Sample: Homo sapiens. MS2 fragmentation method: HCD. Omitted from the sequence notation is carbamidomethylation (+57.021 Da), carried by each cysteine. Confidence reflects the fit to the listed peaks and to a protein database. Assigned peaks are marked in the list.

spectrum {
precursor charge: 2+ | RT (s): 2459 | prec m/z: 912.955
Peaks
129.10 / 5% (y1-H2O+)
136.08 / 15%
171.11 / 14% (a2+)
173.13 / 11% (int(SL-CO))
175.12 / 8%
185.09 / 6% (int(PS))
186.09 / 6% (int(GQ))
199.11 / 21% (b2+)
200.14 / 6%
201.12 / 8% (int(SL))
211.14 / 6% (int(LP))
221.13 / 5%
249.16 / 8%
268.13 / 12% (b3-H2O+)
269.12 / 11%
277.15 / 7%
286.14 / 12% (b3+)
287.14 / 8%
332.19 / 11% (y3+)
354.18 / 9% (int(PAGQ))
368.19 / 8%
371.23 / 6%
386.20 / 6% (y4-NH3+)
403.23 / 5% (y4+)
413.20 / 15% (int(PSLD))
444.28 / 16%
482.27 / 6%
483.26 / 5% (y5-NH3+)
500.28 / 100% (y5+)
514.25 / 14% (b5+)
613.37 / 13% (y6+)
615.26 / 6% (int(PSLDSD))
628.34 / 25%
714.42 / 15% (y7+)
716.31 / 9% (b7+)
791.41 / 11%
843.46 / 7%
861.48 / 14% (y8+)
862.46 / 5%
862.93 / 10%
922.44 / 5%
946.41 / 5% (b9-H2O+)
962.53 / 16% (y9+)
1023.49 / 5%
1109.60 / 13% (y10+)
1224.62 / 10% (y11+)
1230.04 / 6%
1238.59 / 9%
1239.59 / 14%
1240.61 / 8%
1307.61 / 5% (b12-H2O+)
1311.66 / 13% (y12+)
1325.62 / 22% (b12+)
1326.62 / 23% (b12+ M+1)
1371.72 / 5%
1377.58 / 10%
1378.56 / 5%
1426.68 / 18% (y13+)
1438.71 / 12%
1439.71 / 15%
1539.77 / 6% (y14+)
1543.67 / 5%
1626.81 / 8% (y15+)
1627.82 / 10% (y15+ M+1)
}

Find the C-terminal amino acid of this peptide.
K, that is, lysine.

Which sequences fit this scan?
TPSLDSDFTFTLPAGQK
ID confidence: confident, 99%

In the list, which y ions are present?
y3, y4, y5, y6, y7, y8, y9, y10, y11, y12, y13, y14 and y15.

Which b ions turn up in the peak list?
b2, b3, b5, b7 and b12.